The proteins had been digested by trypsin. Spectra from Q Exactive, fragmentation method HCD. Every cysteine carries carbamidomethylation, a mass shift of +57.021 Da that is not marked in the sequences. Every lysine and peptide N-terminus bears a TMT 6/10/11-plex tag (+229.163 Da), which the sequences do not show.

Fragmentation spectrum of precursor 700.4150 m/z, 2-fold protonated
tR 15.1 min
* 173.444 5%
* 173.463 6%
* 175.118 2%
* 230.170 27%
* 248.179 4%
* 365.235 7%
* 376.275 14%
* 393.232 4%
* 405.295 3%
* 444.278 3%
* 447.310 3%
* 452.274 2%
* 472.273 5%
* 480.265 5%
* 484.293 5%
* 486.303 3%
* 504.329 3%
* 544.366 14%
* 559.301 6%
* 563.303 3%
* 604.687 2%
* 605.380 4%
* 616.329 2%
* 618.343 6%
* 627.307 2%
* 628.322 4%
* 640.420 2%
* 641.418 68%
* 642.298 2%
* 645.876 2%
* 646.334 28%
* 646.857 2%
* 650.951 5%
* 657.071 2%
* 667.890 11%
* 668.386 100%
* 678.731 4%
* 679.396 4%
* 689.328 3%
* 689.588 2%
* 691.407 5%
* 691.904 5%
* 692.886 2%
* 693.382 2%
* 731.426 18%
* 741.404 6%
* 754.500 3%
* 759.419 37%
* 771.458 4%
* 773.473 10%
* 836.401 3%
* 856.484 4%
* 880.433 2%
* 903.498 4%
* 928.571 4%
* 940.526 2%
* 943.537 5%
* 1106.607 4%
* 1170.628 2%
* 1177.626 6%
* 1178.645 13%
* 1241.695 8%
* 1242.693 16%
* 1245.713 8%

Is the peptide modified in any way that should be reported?
Nope.

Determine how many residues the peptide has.
Residues: 10.

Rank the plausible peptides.
GGQSSIPPAK
Probability: 99%

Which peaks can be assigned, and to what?
y4	641.418
b6	759.419
b5	646.334
cleaved tag	230.170
a6	731.426
y3	544.366
y1	376.275
b6-H2O	741.404
a5	618.343
b4	559.301
p-NH3++	691.904
p-H2O++	691.407
b3	472.273
b5-H2O	628.322
y7	928.571
y2	447.310
a3	444.278
y5	754.500